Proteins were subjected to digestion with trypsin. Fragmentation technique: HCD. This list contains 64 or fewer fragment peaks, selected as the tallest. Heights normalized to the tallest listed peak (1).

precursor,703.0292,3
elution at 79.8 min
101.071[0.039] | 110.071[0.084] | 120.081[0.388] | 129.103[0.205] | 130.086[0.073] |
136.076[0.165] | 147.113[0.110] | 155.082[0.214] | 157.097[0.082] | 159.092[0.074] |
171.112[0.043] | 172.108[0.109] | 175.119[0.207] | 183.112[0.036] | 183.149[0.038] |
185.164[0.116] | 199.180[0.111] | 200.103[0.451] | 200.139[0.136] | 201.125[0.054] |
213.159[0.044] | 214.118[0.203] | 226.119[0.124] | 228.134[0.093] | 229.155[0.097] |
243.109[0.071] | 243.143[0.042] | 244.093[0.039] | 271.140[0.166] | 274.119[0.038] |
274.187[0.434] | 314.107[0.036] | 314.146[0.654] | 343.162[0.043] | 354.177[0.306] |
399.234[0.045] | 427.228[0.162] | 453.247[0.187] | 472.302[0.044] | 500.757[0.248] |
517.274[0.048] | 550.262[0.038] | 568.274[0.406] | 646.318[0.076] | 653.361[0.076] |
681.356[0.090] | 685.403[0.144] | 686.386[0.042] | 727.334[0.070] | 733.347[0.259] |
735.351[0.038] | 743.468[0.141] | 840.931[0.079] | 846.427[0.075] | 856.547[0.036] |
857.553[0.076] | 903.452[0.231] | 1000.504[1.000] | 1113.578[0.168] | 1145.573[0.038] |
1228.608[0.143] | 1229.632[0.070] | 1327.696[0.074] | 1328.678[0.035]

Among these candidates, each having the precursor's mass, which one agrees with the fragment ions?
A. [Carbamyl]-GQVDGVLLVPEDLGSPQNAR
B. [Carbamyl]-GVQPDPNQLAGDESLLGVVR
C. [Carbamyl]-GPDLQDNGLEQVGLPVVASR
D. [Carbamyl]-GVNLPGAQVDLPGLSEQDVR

Candidate D: [Carbamyl]-GVNLPGAQVDLPGLSEQDVR. Matching the b and y ions to the spectrum gives 1 for A, 4 for B, 1 for C and 16 for D.

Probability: 99%
Fragment matches:
- 101.07: imm(Q)
- 155.08: internal-PG
- 171.11: internal-GL
- 172.11: a(2)
- 175.12: y(1)
- 183.11: internal-LS-H2O
- 200.10: b(2)
- 200.14: internal-NL-CO
- 201.13: internal-LS
- 214.12: internal-VN
- 226.12: internal-PGA
- 228.13: internal-NL
- 244.09: internal-QD
- 274.19: y(2)
- 314.15: b(3)
- 343.16: internal-QVD
- 354.18: internal-PGAQ
- 399.23: a(4)
- 427.23: b(4)
- 453.25: internal-PGAQV
- 500.76: y(9)++
- 517.27: y(4)
- 568.27: internal-PGAQVD
- 646.32: y(5)
- 733.35: y(6)
- 840.93: y(16)++
- 846.43: y(7)
- 903.45: y(8)
- 1000.50: y(9)
- 1113.58: y(10)
- 1228.61: y(11)
- 1327.70: y(12)